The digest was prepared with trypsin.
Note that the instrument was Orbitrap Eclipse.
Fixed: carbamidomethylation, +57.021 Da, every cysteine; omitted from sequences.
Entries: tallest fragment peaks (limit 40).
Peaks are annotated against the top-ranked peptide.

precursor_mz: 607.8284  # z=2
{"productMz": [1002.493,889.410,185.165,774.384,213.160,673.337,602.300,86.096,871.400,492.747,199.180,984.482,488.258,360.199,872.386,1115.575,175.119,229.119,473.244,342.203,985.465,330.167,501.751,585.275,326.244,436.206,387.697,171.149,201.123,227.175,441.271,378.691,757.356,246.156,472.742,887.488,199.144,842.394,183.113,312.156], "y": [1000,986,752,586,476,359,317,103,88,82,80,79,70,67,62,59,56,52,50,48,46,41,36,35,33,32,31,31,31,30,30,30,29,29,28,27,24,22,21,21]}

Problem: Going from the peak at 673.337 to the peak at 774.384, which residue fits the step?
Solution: A gap of 101.047 fits threonine (T), residue mass 101.048.

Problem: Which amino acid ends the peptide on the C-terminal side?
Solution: Residue: arginine (R).

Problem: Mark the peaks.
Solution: 86.096 = imm(L/I); 175.119 = y1; 185.165 = a2; 199.180 = int(LL-28); 201.123 = int(LD-28); 213.160 = b2; 227.175 = int(LL); 229.119 = int(LD); 246.156 = y2; 312.156 = int(LDT-18); 326.244 = b3; 330.167 = int(LDT); 342.203 = int(LLD); 360.199 = y3; 378.691 = y7-18^2+; 387.697 = y7^2+; 436.206 = y8-18^2+; 441.271 = b4; 488.258 = y4; 492.747 = y9-18^2+; 501.751 = y9^2+; 585.275 = y5-17; 602.300 = y5; 673.337 = y6; 757.356 = y7-17; 774.384 = y7; 871.400 = y8-18; 872.386 = y8-17; 889.410 = y8; 984.482 = y9-18; 985.465 = y9-17; 1002.493 = y9; 1115.575 = y10

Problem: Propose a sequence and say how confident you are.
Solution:
#1 VLLDTANQNAR | very high